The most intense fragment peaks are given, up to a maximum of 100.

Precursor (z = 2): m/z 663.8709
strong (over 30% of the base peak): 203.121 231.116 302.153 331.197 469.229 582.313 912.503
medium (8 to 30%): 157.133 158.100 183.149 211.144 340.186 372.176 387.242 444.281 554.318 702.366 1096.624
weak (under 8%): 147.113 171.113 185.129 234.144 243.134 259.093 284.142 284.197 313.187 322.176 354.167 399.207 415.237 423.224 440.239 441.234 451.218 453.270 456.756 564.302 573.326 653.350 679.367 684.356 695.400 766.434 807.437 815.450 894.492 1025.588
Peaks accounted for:
147.113  y1
234.144  y2
331.197  y3
444.281  y4
573.326  y5
702.366  y6
815.450  y7
912.503  y8
456.756  y8++
1025.588  y9
1096.624  y10
231.116  b2
302.153  b3
415.237  b4
313.187  y3-H2O
684.356  y6-H2O
894.492  y8-H2O
284.142  b3-H2O
203.121  a2
387.242  a4
157.133  internal-AI-CO
171.113  internal-VA
183.149  internal-IP-CO
185.129  internal-AI
211.144  internal-IP
243.134  internal-LE
259.093  internal-EE
284.197  internal-VAI
322.176  internal-PLE-H2O
340.186  internal-PLE
354.167  internal-LEE-H2O
372.176  internal-LEE
453.270  internal-IPLE
469.229  internal-PLEE
582.313  internal-PLEEL
679.367  internal-PLEELP
ID: MVAIPLEELPSK, probability 0.99
Mods: none | Molecular formula: C60H103N13O18S | Calculated monoisotopic mass: 1325.7265 Da | Intensity explained: 91% | Bonds covered: 10 of 11 | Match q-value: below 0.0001 | Protein: Rhodanese domain-containing protein (KK1_003001, A0A151SPJ4) | Protein's organism: Cajanus cajan | Neutral mass: 1325.727 Da

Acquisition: The sample under study is from Cajanus cajan. Recorded for this sample: material: leaf. enzyme=trypsin. Measured on Q Exactive HF.